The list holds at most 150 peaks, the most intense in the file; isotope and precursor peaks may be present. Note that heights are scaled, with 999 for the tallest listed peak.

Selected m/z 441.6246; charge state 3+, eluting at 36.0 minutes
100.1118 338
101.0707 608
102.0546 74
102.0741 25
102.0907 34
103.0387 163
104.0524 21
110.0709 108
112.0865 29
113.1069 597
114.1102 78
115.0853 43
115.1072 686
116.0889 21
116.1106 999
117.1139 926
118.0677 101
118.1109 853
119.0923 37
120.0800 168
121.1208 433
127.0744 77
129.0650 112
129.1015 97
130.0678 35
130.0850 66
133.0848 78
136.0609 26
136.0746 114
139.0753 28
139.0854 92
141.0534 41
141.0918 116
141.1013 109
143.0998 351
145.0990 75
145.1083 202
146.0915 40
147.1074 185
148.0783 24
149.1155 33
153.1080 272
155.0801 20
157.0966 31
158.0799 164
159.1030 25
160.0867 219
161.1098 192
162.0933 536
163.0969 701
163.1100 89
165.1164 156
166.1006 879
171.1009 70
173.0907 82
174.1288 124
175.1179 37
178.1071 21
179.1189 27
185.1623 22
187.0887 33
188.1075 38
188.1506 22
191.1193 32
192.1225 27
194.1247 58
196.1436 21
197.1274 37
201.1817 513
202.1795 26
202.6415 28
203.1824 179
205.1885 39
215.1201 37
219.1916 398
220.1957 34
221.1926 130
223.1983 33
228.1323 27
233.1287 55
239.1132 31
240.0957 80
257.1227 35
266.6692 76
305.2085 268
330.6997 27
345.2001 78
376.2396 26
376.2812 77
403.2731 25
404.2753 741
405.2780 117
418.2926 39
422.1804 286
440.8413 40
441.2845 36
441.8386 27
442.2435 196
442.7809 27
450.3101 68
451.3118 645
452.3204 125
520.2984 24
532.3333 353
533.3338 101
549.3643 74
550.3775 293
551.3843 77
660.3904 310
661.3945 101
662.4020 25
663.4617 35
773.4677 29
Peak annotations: 451.3118 is y(1)+ +K(itraq8) | 550.3775 is y(2)+ +V | 663.4617 is y(3)+ +L | 418.2926 is b(1)+ +(itraq8)-I | 532.3333 is b(2)+ +N | 660.3904 is b(4)+ +AG | 773.4677 is b(5)+ +L | 305.2085 is tag ion | 113.1069 is reporter | 114.1102 is reporter | 115.1072 is reporter | 116.1106 is reporter | 117.1139 is reporter | 118.1109 is reporter | 121.1208 is reporter | 533.3338 is b(2)+ isotope | 551.3843 is y(2)+ isotope | 661.3945 is b(4)+ isotope | 662.4020 is b(4)+ 2nd isotope
First choice: (itraq8)-INAGLVK(itraq8) [low, 45%]; else (itraq8)-INAGIVK(itraq8) [low, 45%]
Leucine and isoleucine cannot be told apart here.

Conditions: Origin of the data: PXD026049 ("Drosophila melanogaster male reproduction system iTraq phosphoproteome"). Taxon: Drosophila melanogaster. The study asks how Wolbachia (wMel) infection changes the phosphoproteome of the male reproductive system of Drosophila melanogaster, in relation to spermatogenesis. Male reproductive systems from Wolbachia-infected flies and uninfected (Wolbachia-free) flies were compared in three biological replicates each using iTRAQ labelling and phosphopeptide enrichment. Recorded for this sample: material: male reproductive system (testis, accessory gland, ejaculatory duct, ejaculatory bulb); extract: TiO2 phosphopeptide enrichment; mixed conditions: Wolbachia wMel-infected and uninfected males, 3 replicates each. The proteins were cleaved with trypsin. Acquired on Q Exactive HF with HCD.